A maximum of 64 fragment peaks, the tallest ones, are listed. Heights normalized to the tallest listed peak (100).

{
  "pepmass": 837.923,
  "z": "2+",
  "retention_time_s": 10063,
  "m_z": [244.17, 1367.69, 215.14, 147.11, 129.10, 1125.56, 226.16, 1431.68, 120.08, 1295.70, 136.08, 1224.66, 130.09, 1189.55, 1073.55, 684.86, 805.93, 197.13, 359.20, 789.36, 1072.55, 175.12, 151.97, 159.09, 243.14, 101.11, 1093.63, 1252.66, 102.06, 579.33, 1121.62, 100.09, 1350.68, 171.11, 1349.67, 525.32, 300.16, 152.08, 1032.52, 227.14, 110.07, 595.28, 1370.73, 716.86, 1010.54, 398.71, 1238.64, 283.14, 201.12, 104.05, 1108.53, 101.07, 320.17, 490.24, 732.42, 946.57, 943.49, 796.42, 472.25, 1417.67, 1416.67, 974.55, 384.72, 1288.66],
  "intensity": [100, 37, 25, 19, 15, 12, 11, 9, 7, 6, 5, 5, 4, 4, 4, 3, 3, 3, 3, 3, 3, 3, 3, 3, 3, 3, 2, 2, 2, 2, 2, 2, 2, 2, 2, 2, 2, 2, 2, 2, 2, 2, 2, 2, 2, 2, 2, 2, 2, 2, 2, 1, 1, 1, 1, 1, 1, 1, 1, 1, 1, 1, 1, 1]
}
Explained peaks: 101.07 (immonium Q) | 101.11 (immonium K) | 102.06 (a1) | 104.05 (immonium M) | 120.08 (immonium F) | 129.10 (y1-H2O) | 130.09 (y1-NH3) | 147.11 (y1) | 215.14 (a2) | 226.16 (y2-H2O) | 227.14 (y2-NH3) | 243.14 (b2) | 244.17 (y2) | 283.14 (int PGQ) | 359.20 (y3) | 490.24 (y4) | 579.33 (b5-CH4SO) | 684.86 (y12-CH4SO++) | 716.86 (y12++) | 805.93 (precursor-CH4SO++) | 974.55 (b9-CH4SO) | 1032.52 (y9) | 1121.62 (b10-CH4SO) | 1252.66 (b11-CH4SO) | 1367.69 (b12-CH4SO) | 1431.68 (b12)
Candidates: {"EIPM[Oxidation]RPGQLFMDPK": "90%"}
Mods: oxidation on M4
Chemical formula: C74H119N19O21S2
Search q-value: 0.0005
Order not shown by the fragments: E1-I2, P3-R5, P6-F10

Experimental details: Experimental condition: organism: human gut metagenome; material: feces; clinical group: healthy. Protease used: trypsin. The fragmentation method was HCD, and the measurements were made on orbitrap.